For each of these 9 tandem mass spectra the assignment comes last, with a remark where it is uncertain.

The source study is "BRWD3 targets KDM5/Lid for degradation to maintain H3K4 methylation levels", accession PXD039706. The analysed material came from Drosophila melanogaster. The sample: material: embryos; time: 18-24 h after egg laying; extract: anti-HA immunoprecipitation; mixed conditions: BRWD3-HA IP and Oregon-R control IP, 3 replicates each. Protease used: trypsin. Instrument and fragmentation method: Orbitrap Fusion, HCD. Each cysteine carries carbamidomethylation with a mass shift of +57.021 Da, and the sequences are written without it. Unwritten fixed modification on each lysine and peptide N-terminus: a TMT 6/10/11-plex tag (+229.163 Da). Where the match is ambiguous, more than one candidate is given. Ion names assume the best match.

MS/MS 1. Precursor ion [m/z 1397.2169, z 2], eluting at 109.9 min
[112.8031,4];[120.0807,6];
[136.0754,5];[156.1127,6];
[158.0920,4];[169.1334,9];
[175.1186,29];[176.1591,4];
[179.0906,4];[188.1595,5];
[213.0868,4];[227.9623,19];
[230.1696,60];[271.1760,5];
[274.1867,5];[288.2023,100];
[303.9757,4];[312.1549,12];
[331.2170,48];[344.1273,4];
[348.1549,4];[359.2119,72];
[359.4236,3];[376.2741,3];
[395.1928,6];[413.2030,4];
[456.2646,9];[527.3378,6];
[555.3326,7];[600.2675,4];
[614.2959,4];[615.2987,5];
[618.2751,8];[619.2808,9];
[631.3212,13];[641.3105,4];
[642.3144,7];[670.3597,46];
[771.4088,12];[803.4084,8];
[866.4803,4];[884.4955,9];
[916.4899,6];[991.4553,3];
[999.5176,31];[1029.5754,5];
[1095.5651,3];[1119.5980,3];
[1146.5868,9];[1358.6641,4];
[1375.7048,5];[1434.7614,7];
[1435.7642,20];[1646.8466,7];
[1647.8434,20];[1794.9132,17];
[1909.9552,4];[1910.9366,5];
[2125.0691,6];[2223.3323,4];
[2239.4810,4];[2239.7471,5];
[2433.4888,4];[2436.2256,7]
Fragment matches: 175.1186 y1 +R | 288.2023 y2 +L | 631.3212 y5 +PMD | 803.4084 y7 +AT | 916.4899 y8 +I | 1029.5754 y9 +I | 1434.7614 y12 +YLE | 1646.8466 y14 +PD | 359.2119 b1 +E | 456.2646 b2 +P | 555.3326 b3 +V | 670.3597 b4 +D | 771.4088 b5 +T | 884.4955 b6 +I | 999.5176 b7 +D | 1146.5868 b8 +F | 1358.6641 b10 +PD | 158.0920 y1-NH3 | 271.1760 y2-NH3 | 614.2959 y5-NH3 | 866.4803 b6-H2O | 331.2170 a1 | 527.3378 a3 | 213.0868 int(PD) | 312.1549 int(PVD) | 344.1273 int(PMD) | 413.2030 int(PVDT) | 618.2751 int(PDYLE) | 641.3105 int(PVDTID) | 120.0807 imm F | 136.0754 imm Y | 230.1696 intact tag | 615.2987 y5-NH3 iso1 | 619.2808 int(PDYLE) iso1 | 642.3144 int(PVDTID) iso1 | 1435.7642 y12 iso1 | 1647.8434 y14 iso1
Best match: EPVDTIDFPDYLEIIATPMDLR via the M+1 peak
ID confidence: 0.99
Share of listed intensity explained: 80%
Source protein: BRWD3 (BRWD3, Q9VC96)
Order not shown by the fragments: P9-D10, Y11-E13, A16-T17, P18-D20

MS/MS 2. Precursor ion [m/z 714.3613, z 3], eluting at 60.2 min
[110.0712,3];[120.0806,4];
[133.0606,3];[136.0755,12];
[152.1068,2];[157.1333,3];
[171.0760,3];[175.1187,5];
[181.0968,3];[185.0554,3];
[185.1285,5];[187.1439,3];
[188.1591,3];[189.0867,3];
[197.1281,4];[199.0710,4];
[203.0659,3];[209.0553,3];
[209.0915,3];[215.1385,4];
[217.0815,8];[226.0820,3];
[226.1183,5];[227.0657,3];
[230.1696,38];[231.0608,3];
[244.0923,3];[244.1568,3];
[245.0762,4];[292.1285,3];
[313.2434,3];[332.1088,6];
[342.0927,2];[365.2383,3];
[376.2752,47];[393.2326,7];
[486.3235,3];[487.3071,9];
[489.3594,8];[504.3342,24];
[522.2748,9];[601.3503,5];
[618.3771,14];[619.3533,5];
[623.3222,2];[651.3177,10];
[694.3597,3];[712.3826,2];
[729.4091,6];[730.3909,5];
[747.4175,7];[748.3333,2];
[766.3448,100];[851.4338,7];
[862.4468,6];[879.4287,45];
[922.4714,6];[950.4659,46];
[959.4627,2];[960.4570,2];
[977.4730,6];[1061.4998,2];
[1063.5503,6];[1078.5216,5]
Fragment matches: 376.2752 y1 +K | 504.3342 y2 +Q | 618.3771 y3 +N | 747.4175 y4 +Q(deam) | 862.4468 y5 +D | 977.4730 y6 +D | 1078.5216 y7 +T | 393.2326 b1 +Y | 522.2748 b2 +E | 651.3177 b3 +E | 766.3448 b4 +D | 879.4287 b5 +L | 950.4659 b6 +A | 1063.5503 b7 +L | 486.3235 y2-H2O | 487.3071 y2-NH3 | 244.1568 y2-NH3++ | 601.3503 y3-NH3 | 729.4091 y4-H2O | 730.3909 y4-NH3 | 959.4627 y6-H2O | 1061.4998 y7-NH3 | 748.3333 b4-H2O | 365.2383 a1 | 623.3222 a3 | 851.4338 a5 | 922.4714 a6 | 157.1333 int(LA-CO) | 185.1285 int(LA) | 187.1439 int(LT-CO) | 189.0867 int(TD-CO) | 197.1281 int(LT-H2O) | 199.0710 int(TD-H2O) | 203.0659 int(DD-CO) | 215.1385 int(LT) | 217.0815 int(TD) | 227.0657 int(ED-H2O) | 231.0608 int(DD) | 244.0923 int(Q(deam)N) | 245.0762 int(ED) | 332.1088 int(TDD) | 136.0755 imm Y | 230.1696 intact tag
Best match: YEEDLALTDDQ(deam)NQK
ID confidence: 0.90
Lower-ranked matches: YEEDLALTDDQN(deam)QK, 0.05
Share of listed intensity explained: 87%
Order not shown by the fragments: none

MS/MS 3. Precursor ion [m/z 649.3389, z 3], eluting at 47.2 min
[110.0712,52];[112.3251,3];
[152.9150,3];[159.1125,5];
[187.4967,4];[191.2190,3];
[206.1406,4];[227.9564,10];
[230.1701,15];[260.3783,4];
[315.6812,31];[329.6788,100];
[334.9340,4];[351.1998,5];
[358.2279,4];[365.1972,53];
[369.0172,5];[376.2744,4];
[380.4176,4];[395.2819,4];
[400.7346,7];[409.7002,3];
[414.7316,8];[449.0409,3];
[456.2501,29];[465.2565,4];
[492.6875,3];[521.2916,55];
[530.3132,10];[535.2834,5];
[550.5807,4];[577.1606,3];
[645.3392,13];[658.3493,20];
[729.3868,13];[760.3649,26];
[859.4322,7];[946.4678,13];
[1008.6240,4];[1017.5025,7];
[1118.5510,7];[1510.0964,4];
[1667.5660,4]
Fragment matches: 376.2744 y1 +K | 530.3132 y3 +N(-nh3)G | 645.3392 y4 +D | 760.3649 y5 +D | 859.4322 y6 +V | 946.4678 y7 +S | 1017.5025 y8 +A | 1118.5510 y9 +T | 358.2279 b2 +AG | 521.2916 b3 +Y | 658.3493 b4 +H | 329.6788 b4++ | 729.3868 b5 +A | 365.1972 b5++ | 414.7316 b6++ +V | 465.2565 b7++ +T | 456.2501 b7-H2O++ | 535.2834 b9-H2O++ | 110.0712 imm H | 230.1701 intact tag
Best match: AGYHAVTASVDDN(-nh3)GK
ID confidence: 0.75

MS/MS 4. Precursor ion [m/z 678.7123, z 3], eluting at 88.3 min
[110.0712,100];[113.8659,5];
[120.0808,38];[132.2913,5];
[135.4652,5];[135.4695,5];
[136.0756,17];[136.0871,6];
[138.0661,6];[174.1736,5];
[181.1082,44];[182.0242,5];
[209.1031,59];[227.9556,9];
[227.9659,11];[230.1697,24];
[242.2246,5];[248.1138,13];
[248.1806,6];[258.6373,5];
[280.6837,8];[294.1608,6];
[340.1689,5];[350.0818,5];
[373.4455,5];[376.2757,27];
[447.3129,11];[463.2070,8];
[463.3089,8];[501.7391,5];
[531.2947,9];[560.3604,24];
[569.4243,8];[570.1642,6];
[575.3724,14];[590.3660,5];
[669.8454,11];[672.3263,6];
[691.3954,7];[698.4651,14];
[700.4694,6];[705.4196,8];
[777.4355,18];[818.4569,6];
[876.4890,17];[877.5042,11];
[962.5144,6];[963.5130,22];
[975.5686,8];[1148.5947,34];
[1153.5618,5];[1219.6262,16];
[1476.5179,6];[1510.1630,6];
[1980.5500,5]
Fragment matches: 376.2757 y1 +K | 463.3089 y2 +S | 560.3604 y3 +P | 280.6837 y3++ | 691.3954 y4 +M | 531.2947 b3 +ATE | 777.4355 b5 +FV | 975.5686 b7 +VV | 120.0808 imm F | 136.0756 imm Y | 230.1697 intact tag
Best match: ATEFVVVYGFMPSK via the M+1 peak
ID confidence: 0.99
Share of listed intensity explained: 25%
Source protein: Eukaryotic translation initiation factor 2A (eIF2A, Q9VNX8)
Order not shown by the fragments: A1-E3, F4-V5, Y8-F10

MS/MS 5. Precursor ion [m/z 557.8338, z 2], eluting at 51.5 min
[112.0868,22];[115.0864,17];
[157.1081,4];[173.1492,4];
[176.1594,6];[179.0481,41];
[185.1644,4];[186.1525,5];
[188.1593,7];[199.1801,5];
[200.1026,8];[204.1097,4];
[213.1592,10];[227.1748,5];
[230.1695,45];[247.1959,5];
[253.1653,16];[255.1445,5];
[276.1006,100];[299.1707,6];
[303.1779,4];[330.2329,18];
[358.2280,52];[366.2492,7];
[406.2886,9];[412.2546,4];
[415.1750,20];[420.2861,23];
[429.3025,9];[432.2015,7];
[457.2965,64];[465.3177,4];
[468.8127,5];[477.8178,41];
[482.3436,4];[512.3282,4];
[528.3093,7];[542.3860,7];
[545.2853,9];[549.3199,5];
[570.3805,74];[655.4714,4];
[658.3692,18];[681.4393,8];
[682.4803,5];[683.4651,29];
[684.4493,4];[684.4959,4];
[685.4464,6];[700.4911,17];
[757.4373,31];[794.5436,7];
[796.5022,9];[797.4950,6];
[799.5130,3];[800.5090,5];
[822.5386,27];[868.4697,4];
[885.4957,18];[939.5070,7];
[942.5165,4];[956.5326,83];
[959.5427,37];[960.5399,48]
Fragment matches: 179.0481 y1 +C | 276.1006 y2 +P | 432.2015 y3 +R | 545.2853 y4 +L | 658.3692 y5 +L | 757.4373 y6 +V | 358.2280 b1 +Q | 457.2965 b2 +V | 570.3805 b3 +L | 683.4651 b4 +L | 420.2861 b5++ +R | 468.8127 b6++ +P | 415.1750 y3-NH3 | 822.5386 b5-NH3 | 330.2329 a1 | 429.3025 a2 | 542.3860 a3 | 655.4714 a4 | 549.3199 precursor-NH3++ | 185.1644 int(VL-CO) | 199.1801 int(LL-CO) | 213.1592 int(VL) | 227.1748 int(LL) | 482.3436 int(VLLR) | 112.0868 imm R-NH3 | 230.1695 intact tag
Best match: QVLLRPC
ID confidence: 0.99
Share of listed intensity explained: 59%
Order not shown by the fragments: none

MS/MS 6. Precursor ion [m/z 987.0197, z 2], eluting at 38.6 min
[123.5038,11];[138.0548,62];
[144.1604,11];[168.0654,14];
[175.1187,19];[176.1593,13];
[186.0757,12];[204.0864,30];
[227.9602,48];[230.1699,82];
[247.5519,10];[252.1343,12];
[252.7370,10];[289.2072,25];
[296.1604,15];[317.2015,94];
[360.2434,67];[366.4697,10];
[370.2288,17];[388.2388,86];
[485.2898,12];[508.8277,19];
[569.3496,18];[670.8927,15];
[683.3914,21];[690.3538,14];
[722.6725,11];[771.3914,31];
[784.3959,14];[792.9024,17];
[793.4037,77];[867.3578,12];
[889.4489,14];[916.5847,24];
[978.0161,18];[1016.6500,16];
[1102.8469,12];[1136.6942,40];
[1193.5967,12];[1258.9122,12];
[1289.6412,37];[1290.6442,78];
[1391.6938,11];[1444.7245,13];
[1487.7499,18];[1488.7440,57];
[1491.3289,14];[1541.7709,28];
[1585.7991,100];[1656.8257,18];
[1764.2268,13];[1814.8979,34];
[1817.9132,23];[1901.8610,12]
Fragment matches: 175.1187 y1 +R | 690.3538 y7 | 889.4489 y10 +GAA | 1289.6412 y14 | 1487.7499 y16 +PT | 792.9024 y17++ +P | 317.2015 b1 +S | 388.2388 b2 +A | 485.2898 b3 +P | 683.3914 b5 +PT | 784.3959 y17-NH3++ | 370.2288 b2-H2O | 289.2072 a1 | 360.2434 a2 | 296.1604 int(PPT) | 230.1699 intact tag | 793.4037 y17++ iso1 | 1290.6442 y14 iso1 | 1488.7440 y16 iso1
Best match: SAPPTPTTTGAAGATTNAR via the M+1 peak
ID confidence: 0.90
Share of listed intensity explained: 51%
Source protein: Protein outspread (osp, Q27421)
Order not shown by the fragments: P4-T5, P6-T9, G10-A12, G13-A18

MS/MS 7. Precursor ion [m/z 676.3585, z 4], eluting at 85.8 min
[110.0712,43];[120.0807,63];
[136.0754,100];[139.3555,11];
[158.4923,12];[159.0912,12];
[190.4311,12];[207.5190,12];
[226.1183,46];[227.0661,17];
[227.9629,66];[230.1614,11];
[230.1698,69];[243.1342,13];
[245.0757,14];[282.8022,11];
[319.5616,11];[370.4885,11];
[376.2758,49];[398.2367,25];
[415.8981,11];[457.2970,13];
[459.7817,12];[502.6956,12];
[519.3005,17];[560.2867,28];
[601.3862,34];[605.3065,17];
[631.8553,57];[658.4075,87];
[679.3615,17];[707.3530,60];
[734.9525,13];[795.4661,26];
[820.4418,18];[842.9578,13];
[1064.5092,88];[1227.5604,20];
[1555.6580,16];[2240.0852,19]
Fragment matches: 376.2758 y1 +K | 601.3862 y3 +PQ | 658.4075 y4 +G | 795.4661 y5 +H | 398.2367 y5++ | 519.3005 y7++ +LE | 631.8553 y9++ +PQ | 560.2867 b3 +DQS | 707.3530 b4 +F | 820.4418 b5 +I | 1064.5092 b7 +ED | 1227.5604 b8 +Y | 679.3615 a4 | 226.1183 int(PQ) | 227.0661 int(ED-H2O) | 243.1342 int(IE) | 245.0757 int(ED) | 605.3065 int(PQLEH) | 110.0712 imm H | 120.0807 imm F | 136.0754 imm Y | 230.1698 intact tag
Best match: DQSFIEDYLVPQLEHGPQK via the M+1 peak
ID confidence: 0.85
Share of listed intensity explained: 77%
Source protein: Protein toll (Tl, P08953)
Order not shown by the fragments: D1-S3, E6-D7, L9-V10, P11-Q12, L13-E14, P17-Q18

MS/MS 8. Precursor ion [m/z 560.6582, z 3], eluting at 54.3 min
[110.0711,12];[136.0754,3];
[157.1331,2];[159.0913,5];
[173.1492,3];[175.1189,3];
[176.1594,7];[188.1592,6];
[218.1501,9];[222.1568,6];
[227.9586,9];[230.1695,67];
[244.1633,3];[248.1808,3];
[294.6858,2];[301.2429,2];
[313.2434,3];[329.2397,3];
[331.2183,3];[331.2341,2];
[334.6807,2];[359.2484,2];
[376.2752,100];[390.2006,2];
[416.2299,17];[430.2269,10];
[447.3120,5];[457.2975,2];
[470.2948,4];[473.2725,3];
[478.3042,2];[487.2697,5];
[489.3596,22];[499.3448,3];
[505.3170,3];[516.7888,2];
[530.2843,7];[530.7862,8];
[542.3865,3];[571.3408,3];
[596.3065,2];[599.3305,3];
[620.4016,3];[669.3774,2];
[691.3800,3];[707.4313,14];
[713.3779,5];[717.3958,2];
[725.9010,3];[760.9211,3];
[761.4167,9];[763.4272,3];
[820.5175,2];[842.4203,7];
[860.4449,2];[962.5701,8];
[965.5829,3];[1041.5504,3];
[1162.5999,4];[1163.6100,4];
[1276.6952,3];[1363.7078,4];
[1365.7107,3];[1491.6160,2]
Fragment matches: 376.2752 y1 +K | 489.3596 y2 +L | 620.4016 y3 +M | 707.4313 y4 +S | 820.5175 y5 +I | 331.2183 b1 +T | 244.1633 b2++ +R | 430.2269 b5++ +ENE | 530.2843 b7++ +IS | 359.2484 y1-NH3 | 470.2948 b2-NH3 | 599.3305 b3-NH3 | 713.3779 b4-NH3 | 842.4203 b5-NH3 | 1041.5504 b7-H2O | 230.1695 intact tag | 530.7862 b7++ iso1
Best match: TRENEISMLK via the M+1 peak
ID confidence: 0.99
Share of listed intensity explained: 58%
Source protein: non-specific serine/threonine protein kinase (sti, M9PI41)
Order not shown by the fragments: E3-E5

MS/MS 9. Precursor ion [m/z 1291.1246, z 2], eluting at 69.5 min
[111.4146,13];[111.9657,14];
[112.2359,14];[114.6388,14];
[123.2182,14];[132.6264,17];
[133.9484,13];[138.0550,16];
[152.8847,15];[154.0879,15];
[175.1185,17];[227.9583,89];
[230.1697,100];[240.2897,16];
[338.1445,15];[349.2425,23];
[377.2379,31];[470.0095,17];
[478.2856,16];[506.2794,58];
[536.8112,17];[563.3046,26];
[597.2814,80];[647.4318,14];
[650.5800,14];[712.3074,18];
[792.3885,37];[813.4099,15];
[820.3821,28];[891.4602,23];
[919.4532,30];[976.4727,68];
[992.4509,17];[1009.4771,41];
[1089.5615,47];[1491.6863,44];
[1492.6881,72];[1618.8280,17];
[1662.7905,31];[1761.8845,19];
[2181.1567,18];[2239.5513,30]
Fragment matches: 175.1185 y1 +R | 597.2814 y4 +YVC | 712.3074 y5 +D | 1009.4771 y8 +PTV | 1491.6863 y13 | 377.2379 b1 +F | 506.2794 b2 +E | 563.3046 b3 +G | 820.3821 b5 +PC | 919.4532 b6 +V | 976.4727 b7 +G | 1089.5615 b8 +I | 992.4509 y8-NH3 | 349.2425 a1 | 478.2856 a2 | 792.3885 a5 | 891.4602 a6 | 230.1697 intact tag | 1492.6881 y13 iso1
Best match: FEGPCVGIPAGQEPTVDYVCR via the M+1 peak
ID confidence: 0.98
Share of listed intensity explained: 63%
Source protein: LD32918p (udt, Q9VCI4)
Order not shown by the fragments: P4-C5, P9-E13, P14-V16, Y18-C20